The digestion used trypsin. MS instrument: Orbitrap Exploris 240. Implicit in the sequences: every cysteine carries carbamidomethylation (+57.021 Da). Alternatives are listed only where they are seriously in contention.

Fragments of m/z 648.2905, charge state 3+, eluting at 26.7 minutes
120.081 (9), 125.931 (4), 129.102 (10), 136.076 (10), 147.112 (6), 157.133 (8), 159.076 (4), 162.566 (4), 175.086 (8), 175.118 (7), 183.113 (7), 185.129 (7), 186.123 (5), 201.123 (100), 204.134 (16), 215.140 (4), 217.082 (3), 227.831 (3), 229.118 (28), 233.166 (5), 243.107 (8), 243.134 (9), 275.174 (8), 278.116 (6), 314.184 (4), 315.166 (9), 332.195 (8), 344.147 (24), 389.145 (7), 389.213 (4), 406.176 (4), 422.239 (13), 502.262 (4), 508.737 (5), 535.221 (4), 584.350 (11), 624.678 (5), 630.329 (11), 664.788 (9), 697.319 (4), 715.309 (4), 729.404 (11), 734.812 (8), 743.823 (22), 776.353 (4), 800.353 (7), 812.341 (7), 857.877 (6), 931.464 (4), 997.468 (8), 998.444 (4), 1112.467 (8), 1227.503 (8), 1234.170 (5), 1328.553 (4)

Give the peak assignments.
y1-H2O 129.102, imm. Y 136.076, y1 147.112, int(GT) 159.076, y2-H2O 186.123, a2 201.123, y2 204.134, int(TD) 217.082, b2 229.118, y3-H2O 314.184, y3-NH3 315.166, y3 332.195, b3 344.147, y12 2+ 664.788, y6 697.319, y13 2+ 715.309, y14-H2O 2+ 734.812, y14 2+ 743.823, y15 2+ 800.353, y7 812.341, y16 2+ 857.877, y9 997.468, y10 1112.467, y11 1227.503, y12 1328.553

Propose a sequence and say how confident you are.
DLDIGTTDN(deam)GKDSYDQGK (strong, 95%)

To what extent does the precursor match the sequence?
Calculation gives m/z 648.2886, hence an error of +2.9 ppm.

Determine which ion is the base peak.
It is a2 at m/z 201.123: the first 2 residues (DL), charge 1+, minus CO.

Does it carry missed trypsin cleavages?
1, after K11.